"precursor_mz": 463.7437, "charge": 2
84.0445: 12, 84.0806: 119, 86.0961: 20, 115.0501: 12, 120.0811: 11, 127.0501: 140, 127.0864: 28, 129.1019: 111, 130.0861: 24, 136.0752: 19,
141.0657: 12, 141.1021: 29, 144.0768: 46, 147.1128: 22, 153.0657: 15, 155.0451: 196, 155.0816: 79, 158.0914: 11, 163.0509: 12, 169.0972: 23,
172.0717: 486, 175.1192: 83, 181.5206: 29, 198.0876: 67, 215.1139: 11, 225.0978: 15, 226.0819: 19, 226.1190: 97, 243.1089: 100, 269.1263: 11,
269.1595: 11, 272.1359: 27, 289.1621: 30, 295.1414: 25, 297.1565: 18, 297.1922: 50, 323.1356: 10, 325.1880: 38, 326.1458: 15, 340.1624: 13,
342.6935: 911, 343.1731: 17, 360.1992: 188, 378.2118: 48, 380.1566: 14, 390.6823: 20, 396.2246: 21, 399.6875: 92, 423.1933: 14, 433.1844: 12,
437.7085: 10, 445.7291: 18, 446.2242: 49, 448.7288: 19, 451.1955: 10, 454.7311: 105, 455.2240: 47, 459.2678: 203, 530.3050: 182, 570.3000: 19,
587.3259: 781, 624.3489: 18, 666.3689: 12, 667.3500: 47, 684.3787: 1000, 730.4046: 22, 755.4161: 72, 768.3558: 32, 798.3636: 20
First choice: NQPQINGR (0.98)
Formula: C37H63N15O13 | Monoisotopic mass: 925.4730 Da | Mass error: -0.1 ppm | Share of listed intensity explained: 64% | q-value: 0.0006 | Precursor neutral mass: 925.473 Da | Order not shown by the fragments: N1-Q2, I5-G7
What each peak is: 84.04 imm(Q-17), 86.10 imm(L/I), 144.08 internal NG-28, 158.09 y1-17, 172.07 internal NG, 175.12 y1, 215.11 a2, 225.10 b2-18, 226.08 b2-17, 226.12 internal QP, 243.11 b2, 323.14 b3-17, 340.16 b3, 342.69 y6^2+, 451.20 b4-17, 459.27 y4, 570.30 y5-17, 587.33 y5, 667.35 y6-17, 684.38 y6

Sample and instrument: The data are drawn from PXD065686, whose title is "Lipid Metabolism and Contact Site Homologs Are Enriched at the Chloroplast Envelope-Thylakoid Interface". Species of origin: Lathyrus oleraceus. Experimental condition: material: chloroplast membrane fraction; extract: sucrose gradient membrane fraction, in-gel tryptic digest. Digestion enzyme: trypsin. Data were collected on Orbitrap Eclipse.